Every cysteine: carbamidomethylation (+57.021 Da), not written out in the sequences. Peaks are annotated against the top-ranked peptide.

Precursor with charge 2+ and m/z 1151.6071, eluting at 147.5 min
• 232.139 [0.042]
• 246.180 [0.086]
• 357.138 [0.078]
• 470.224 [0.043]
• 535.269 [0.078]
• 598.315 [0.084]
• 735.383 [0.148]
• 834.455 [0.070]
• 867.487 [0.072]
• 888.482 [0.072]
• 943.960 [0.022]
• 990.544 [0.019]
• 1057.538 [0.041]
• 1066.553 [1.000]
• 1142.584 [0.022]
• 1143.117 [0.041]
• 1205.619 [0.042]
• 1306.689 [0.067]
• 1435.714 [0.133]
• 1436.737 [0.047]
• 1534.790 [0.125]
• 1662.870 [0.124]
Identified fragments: 246.180 y2; 535.269 y5; 735.383 y7; 834.455 y8; 990.544 y10; 1205.619 y12; 1306.689 y13; 1435.714 y14; 1534.790 y15; 1662.870 y16; 888.482 y17++; 1066.553 y21++; 867.487 b9; 1057.538 y21-H2O++; 1142.584 precursor-H2O++; 357.138 int. PGSD; 470.224 int. PGSDI; 598.315 int. PGSDIK
Leading candidate: GIPGSDIKVETSQGVVSLSSDVK
Estimated confidence: confident, 99%
Modified residues: none | Formula: C98H168N26O37 | Calculated mass: 2301.2064 Da | Precursor error: -2.9 ppm | Intensity explained: 94% | Bonds covered: 12 of 22 | Species: Pseudomonas putida

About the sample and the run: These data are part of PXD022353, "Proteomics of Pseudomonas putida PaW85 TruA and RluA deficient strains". Sample organism: Pseudomonas putida KT2440. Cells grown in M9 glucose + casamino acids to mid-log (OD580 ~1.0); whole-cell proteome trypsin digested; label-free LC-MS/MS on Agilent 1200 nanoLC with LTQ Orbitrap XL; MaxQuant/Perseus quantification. Conditions of this sample: strain: PaW85 (KT2440 isogenic); material: whole cells; genotype: rluA deletion; medium: M9 glucose + casamino acids; time: mid-log phase. Cleavage enzyme: trypsin. Acquisition instrument: LTQ Orbitrap XL.